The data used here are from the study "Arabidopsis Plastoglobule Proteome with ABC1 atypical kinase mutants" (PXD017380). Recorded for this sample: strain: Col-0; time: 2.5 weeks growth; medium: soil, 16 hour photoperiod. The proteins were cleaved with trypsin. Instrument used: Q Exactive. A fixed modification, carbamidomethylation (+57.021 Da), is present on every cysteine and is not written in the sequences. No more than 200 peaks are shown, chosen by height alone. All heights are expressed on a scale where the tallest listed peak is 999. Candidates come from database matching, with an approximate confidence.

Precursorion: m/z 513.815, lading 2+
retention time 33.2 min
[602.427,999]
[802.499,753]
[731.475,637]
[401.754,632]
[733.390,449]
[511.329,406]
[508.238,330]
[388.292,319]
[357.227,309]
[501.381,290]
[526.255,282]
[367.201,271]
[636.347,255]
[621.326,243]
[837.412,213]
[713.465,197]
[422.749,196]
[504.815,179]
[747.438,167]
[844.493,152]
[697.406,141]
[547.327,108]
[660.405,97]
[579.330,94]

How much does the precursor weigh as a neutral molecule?
Neutral mass = 2 × (m/z − 1.00728) = 1025.615 Da.

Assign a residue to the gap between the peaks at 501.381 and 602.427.
Peak-to-peak difference 101.046; matches threonine (T), residue mass 101.048.

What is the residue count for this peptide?
Number of residues: 9.

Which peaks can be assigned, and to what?
388.292 -> y(3) +IKK | 501.381 -> y(4) +L | 602.427 -> y(5) +T | 731.475 -> y(6) +E | 802.499 -> y(7) +A | 401.754 -> y(7)^2 | 526.255 -> b(5) | 713.465 -> y(6)-18 | 357.227 -> y(6)-18^2 | 508.238 -> b(5)-18 | 621.326 -> b(6)-18 | 504.815 -> p-18^2

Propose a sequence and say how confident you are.
(-17.03)-QIAETLIKK (prob. 0.99)

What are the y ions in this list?
y3, y4, y5, y6 and y7.

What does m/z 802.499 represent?
Ion: y(7). m/z: 802.499. Corresponds to the last 7 residues (AETLIKK), charge 1+.

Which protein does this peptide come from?
PsbP-like protein 1, chloroplastic (PPL1, P82538), residues 141 to 149.

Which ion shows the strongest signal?
That's y(5) at m/z 602.427, in other words the last 5 residues (TLIKK), charge 1+.